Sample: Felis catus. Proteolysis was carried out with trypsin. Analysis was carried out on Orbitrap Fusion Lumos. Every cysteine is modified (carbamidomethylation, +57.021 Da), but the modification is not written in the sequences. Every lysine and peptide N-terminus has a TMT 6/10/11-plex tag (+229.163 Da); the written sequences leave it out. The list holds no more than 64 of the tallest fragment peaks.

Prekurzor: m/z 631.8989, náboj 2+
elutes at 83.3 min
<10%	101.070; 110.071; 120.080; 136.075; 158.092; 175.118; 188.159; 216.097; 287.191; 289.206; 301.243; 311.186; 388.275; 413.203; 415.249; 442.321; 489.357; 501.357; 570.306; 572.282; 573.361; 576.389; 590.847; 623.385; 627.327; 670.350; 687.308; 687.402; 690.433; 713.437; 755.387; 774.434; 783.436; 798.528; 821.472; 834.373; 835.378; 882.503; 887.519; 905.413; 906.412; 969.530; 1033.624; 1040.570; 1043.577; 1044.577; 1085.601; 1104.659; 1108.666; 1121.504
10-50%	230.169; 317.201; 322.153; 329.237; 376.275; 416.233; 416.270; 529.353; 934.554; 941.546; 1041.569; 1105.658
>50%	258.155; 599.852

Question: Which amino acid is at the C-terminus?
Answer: K, lysine.

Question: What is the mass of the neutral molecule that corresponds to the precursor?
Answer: 1261.783 Da, where the mass equals 2 times (m/z − 1.00728).

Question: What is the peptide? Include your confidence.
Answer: VIMNSLK
Match confidence: 99%
Lower-ranked matches: none found

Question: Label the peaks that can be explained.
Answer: y(1) at 376.275, y(2) at 489.357, y(3) at 576.389, y(4) at 690.433, y(5) at 821.472, y(6) at 934.554, b(1) at 329.237, b(2) at 442.321, b(3) at 573.361, b(4) at 687.402, b(5) at 774.434, b(6) at 887.519, a(1) at 301.243, p-NH3^2+ at 623.385, intact tag at 230.169

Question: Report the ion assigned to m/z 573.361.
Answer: m/z 573.361 = b(3); the first 3 residues (VIM), charge 1+.

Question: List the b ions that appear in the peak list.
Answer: b1, b2, b3, b4, b5 and b6.

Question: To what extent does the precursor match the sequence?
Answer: The calculated m/z comes out at 631.8990, for an error of -0.1 ppm.